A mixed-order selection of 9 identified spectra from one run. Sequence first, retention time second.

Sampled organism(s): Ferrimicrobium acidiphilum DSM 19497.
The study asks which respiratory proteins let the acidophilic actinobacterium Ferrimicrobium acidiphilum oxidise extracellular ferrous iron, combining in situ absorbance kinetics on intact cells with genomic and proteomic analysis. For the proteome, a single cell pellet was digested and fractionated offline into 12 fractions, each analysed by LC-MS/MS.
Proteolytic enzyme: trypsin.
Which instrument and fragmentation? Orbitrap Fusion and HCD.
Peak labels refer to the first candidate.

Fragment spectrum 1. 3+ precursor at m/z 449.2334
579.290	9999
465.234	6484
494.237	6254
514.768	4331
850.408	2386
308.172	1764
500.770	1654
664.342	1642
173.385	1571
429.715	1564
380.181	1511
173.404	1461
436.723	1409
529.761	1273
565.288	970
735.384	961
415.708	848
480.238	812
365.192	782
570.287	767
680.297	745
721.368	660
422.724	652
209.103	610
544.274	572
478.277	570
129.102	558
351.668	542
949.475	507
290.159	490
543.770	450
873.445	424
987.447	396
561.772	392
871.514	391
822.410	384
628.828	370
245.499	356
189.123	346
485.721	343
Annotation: y2 at 189.12 | b3 at 308.17 | b4 at 365.19 | b5 at 478.28 | b7 at 664.34 | b8 at 735.38 | b9^2+ at 436.72 | b10^2+ at 465.23 | b11^2+ at 514.77 | b12^2+ at 579.29 | b13^2+ at 628.83 | y9-H2O at 850.41 | b3-H2O at 290.16 | b12-H2O^2+ at 570.29 | internal-AH at 209.10
Possible sequences:
* VAHGIADAHGVEVA | 99%
Elution time: 23.5 minutes

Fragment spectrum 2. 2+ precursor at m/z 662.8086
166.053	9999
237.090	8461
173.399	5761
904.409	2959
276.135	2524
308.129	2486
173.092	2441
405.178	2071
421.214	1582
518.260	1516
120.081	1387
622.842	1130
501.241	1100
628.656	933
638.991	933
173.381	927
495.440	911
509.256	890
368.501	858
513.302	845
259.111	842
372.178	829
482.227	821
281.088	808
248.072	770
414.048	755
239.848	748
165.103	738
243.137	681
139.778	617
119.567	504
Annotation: y1 at 166.05 | y2 at 237.09 | y3 at 308.13 | y4 at 421.21 | b2 at 276.14 | b3 at 405.18 | b4 at 518.26 | b7 at 904.41 | y2-CH4SO at 173.09 | b2-NH3 at 259.11 | b4-NH3 at 501.24 | internal-ELE at 372.18 | Imm-F at 120.08
Possible sequences:
* FQELEEQLAAM(ox) | 99%
Elution time: 33.6 minutes

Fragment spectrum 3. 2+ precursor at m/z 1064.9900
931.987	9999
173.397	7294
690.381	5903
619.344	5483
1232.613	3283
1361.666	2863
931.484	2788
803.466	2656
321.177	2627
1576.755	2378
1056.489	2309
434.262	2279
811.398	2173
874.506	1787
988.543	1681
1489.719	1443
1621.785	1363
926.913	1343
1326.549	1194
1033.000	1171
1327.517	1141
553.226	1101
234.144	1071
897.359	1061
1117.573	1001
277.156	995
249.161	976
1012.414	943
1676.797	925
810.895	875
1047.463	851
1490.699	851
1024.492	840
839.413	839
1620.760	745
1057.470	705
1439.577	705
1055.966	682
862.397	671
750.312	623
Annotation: y2 at 234.14 | y3 at 321.18 | y4 at 434.26 | y6 at 619.34 | y7 at 690.38 | y8 at 803.47 | y9 at 874.51 | y10 at 988.54 | y11 at 1117.57 | y12 at 1232.61 | y13 at 1361.67 | y14 at 1489.72 | y15 at 1576.76 | y16^2+ at 862.40 | y17^2+ at 926.91 | b2 at 277.16 | b4 at 553.23 | b7 at 897.36 | b6-H2O at 750.31 | a2 at 249.16 | p-CH4SO^2+ at 1033.00 | p-NH3^2+ at 1056.49
Possible sequences:
* YLEM(ox)SQQ(deam)DENALAGQLSSK | 98%
Elution time: 30.7 minutes

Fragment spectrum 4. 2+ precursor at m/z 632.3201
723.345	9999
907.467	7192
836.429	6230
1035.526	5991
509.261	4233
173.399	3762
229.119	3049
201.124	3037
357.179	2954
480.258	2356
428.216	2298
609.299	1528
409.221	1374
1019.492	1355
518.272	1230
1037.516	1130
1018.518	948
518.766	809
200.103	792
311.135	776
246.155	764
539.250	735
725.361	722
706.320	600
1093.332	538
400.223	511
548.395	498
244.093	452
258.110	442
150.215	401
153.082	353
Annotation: y2 at 246.16 | y3 at 409.22 | y4 at 480.26 | y5 at 609.30 | y6 at 723.35 | y7 at 836.43 | y8 at 907.47 | y9 at 1035.53 | y9^2+ at 518.27 | b2 at 229.12 | b3 at 357.18 | b4 at 428.22 | y6-NH3 at 706.32 | y9-H2O^2+ at 509.26 | a2 at 201.12 | a4 at 400.22 | internal-QA at 200.10 | internal-NE at 244.09 | internal-Q(deam)Q at 258.11
Possible sequences:
* VQ(deam)QAINEAYAR | 98%
Elution time: 23.1 minutes

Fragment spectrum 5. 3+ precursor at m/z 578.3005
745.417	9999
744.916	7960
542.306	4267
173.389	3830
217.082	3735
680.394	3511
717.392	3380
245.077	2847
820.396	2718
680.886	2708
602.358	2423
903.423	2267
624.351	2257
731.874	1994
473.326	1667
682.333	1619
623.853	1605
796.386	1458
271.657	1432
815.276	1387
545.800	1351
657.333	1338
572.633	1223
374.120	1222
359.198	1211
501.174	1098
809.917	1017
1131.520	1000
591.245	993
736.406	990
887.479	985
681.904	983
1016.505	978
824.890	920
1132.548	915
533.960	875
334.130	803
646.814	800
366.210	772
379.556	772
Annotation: y4 at 473.33 | y5 at 602.36 | y6 at 717.39 | y6^2+ at 359.20 | y9^2+ at 545.80 | y10^2+ at 623.85 | y11^2+ at 680.39 | y12^2+ at 744.92 | b2 at 245.08 | b3 at 374.12 | b7 at 903.42 | b8 at 1016.51 | b9 at 1131.52 | y12-NH3^2+ at 736.41 | a2 at 217.08 | p-NH3^3+ at 572.63 | y10^2+ M+1 at 624.35 | y12^2+ M+1 at 745.42
Possible sequences:
* DEELRPYLDQ(deam)AVRK | 98%
Elution time: 28.4 minutes

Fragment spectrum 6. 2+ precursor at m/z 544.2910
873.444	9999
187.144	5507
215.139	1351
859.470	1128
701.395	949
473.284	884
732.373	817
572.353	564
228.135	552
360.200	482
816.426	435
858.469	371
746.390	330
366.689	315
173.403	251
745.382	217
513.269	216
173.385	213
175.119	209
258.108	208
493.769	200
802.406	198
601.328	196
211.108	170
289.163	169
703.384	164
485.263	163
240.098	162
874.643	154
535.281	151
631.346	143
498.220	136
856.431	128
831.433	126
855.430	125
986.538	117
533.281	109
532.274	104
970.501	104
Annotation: y1 at 175.12 | y2 at 289.16 | y3 at 360.20 | y4 at 473.28 | y5 at 572.35 | y6 at 701.40 | y7 at 816.43 | y8 at 873.44 | y9 at 986.54 | y9^2+ at 493.77 | b2 at 215.14 | y8-H2O at 855.43 | b5-H2O at 498.22 | a2 at 187.14 | y8-H2O M+1 at 856.43
Possible sequences:
* TIGDQ(deam)VLANR | 99%
Elution time: 27.2 minutes

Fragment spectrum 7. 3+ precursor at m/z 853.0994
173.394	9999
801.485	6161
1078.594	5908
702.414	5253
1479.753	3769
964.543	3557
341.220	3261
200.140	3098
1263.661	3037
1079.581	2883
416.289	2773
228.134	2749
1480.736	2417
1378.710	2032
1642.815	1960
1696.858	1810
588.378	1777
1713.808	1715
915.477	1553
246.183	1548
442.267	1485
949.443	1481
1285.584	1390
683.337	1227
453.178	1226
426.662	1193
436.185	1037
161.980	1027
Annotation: y2 at 246.18 | y4 at 416.29 | y6 at 588.38 | y7 at 702.41 | y8 at 801.49 | y9 at 964.54 | y10 at 1078.59 | y12 at 1263.66 | y13 at 1378.71 | y14 at 1479.75 | y15 at 1642.82 | b2 at 228.13 | b3 at 341.22 | b4 at 442.27 | b9 at 915.48 | a2 at 200.14
Possible sequences:
* NLLTSESVAYTN(deam)GQNYVNATGLVK | 95%
Elution time: 39.1 minutes

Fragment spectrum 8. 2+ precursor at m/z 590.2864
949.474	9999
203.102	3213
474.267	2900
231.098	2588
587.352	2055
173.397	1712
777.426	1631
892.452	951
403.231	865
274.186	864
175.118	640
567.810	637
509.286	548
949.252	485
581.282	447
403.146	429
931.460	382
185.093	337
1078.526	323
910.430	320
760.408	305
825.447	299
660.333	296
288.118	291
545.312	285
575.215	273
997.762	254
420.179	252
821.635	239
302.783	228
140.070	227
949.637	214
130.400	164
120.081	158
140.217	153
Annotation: y1 at 175.12 | y2 at 274.19 | y3 at 403.23 | y4 at 474.27 | y5 at 587.35 | y6 at 777.43 | y7 at 892.45 | y8 at 949.47 | y9 at 1078.53 | b2 at 231.10 | b3 at 288.12 | b4 at 403.15 | y8-H2O at 931.46 | b5-H2O at 575.22 | a2 at 203.10 | p-H2O^2+ at 581.28
Possible sequences:
* TEGDW(kyn)LAEVR | 90%
Elution time: 30.7 minutes

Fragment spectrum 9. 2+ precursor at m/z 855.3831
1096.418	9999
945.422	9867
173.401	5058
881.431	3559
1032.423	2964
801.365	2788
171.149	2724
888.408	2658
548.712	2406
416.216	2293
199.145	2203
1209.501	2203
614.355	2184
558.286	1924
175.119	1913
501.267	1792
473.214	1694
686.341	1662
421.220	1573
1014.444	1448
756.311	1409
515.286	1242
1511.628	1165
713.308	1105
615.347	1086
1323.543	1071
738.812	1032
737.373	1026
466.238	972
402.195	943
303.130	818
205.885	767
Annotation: y1 at 175.12 | y3 at 421.22 | y4 at 558.29 | y5 at 686.34 | y6 at 801.37 | y7 at 888.41 | y8 at 945.42 | y8^2+ at 473.21 | y9 at 1096.42 | y9^2+ at 548.71 | y10 at 1209.50 | y11 at 1323.54 | y13 at 1511.63 | y13^2+ at 756.31 | b2 at 199.15 | b5 at 501.27 | b6 at 614.36 | y6-CH4SO at 737.37 | y9-CH4SO at 1032.42 | a2 at 171.15 | internal-STN at 303.13 | internal-STNI at 416.22
Possible sequences:
* VVSTNIC(triox)GSDQHM(ox)VR | 90%
Elution time: 21.1 minutes